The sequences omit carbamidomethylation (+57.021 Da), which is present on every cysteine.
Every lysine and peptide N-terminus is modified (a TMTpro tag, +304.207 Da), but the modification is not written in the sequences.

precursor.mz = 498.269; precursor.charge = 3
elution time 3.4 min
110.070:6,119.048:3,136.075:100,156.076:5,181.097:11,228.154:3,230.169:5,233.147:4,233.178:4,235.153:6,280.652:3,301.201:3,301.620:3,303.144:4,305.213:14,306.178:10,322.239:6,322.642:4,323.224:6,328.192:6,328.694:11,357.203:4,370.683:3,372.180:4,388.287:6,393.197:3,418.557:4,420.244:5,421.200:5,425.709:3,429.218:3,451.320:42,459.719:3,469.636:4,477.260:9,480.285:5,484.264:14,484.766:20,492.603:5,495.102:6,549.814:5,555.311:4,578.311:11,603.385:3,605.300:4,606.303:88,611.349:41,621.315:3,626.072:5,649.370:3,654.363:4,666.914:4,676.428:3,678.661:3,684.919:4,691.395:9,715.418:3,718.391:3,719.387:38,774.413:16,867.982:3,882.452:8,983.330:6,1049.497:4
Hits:
* DGEIYCK [very likely, 90%]
* DGELYCK [long shot, 5%]
Mass alone cannot separate the I and L versions.
PTMs: only the fixed ones
Share of listed intensity explained: 61%
Bond coverage: 6 of 6
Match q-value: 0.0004
Stretches of unproven order: none
Identified fragments for the leading candidate: Y immonium 136.075 | intact tag 305.213 | y(2)++ 306.178 | b(1)+ 420.244 | y(1)+ 451.320 | b(2)+ 477.260 | a(3)+ 578.311 | b(3)+ 606.303 | y(2)+ 611.349 | a(4)+ 691.395 | b(4)+ 719.387 | y(3)+ 774.413 | b(5)+ 882.452

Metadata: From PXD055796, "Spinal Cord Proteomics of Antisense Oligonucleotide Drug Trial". The biological material was derived from Homo sapiens. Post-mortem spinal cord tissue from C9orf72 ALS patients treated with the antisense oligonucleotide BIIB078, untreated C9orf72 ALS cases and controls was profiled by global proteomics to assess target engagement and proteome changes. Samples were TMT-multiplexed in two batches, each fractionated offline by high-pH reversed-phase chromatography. Experimental condition: run type: fraction series; material: spinal cord tissue; extract: high-pH reversed-phase peptide fraction; fraction: 62. Protein cleavage by trypsin. The measurements used Orbitrap Astral as the mass spectrometer and HCD for fragmentation.